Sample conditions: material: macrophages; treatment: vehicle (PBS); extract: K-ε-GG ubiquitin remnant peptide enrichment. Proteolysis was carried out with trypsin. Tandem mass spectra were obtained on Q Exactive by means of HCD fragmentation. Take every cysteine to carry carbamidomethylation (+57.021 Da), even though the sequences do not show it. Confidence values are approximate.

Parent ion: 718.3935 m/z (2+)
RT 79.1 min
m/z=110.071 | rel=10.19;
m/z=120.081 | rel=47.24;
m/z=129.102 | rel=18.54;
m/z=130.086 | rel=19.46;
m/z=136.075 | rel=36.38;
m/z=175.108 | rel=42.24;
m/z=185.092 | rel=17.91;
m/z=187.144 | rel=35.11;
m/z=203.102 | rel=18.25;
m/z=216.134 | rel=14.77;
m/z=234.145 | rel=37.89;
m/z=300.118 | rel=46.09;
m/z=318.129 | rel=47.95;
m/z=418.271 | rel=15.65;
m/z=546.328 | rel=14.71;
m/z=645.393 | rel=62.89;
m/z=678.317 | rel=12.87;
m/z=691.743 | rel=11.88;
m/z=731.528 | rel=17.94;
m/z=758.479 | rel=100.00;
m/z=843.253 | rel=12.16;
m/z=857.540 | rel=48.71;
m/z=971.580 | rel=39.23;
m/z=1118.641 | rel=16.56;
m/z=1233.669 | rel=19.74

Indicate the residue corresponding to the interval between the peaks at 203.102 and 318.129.
Observed 115.027, residue mass 115.027, matched to aspartate (D).

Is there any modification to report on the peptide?
No, nothing to report.

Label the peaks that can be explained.
120.081 is imm(F) | 129.102 is y1-H2O | 130.086 is y1-NH3 | 175.108 is a2 | 185.092 is b2-H2O | 203.102 is b2 | 216.134 is y2-H2O | 234.145 is y2 | 300.118 is b3-H2O | 318.129 is b3 | 418.271 is y4 | 546.328 is y5 | 645.393 is y6 | 678.317 is b6 | 758.479 is y7 | 857.540 is y8 | 971.580 is y9 | 1118.641 is y10 | 1233.669 is y11

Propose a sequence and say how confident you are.
1. TTDFNVIVQALSK | very high

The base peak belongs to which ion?
m/z 758.479 is identified as y7, representing the last 7 residues (IVQALSK), charge 1+.